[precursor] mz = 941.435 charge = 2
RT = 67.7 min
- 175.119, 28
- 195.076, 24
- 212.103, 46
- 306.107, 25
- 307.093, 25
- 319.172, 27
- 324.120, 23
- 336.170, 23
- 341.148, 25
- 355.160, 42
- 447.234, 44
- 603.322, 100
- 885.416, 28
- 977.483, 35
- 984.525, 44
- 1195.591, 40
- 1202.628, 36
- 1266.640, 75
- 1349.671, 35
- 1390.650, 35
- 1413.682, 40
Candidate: NPEQM(ox)AFAM(ox)NLGVQSGR
Estimated confidence: 0.99
Precursor neutral mass: 1880.855 Da; Order taken from the database: N1-P2, F7-A8, M9-L11, G12-V13, S15-G16
Peak assignments:
ion	m/z
y1	175.119
y3	319.172
y4	447.234
y6	603.322
y9	977.483
y11	1195.591
y12	1266.640
y13	1413.682
b2	212.103
b3	341.148
y10-CH4SO	984.525
y12-CH4SO	1202.628
y13-CH4SO	1349.671
b2-NH3	195.076
b3-NH3	324.120
internal-PEQ	355.160

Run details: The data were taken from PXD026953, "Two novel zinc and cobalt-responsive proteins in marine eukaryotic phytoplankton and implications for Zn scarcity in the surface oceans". Log-phase biomass pooled from duplicate cultures; SDS/HEPES lysis, DTT/iodoacetamide, magnetic bead (SP3-like) cleanup, overnight trypsin digestion; reverse-phase LC-MS/MS on a Q Exactive, technical triplicate injections, spectral counting. Experimental condition: organism: Thalassiosira pseudonana; strain: CCMP1335; material: whole cells; treatment: cobalt added (no zinc); time: log phase; medium: EDTA-buffered trace metal seawater medium. The protease here was trypsin. Instrument used: Q Exactive.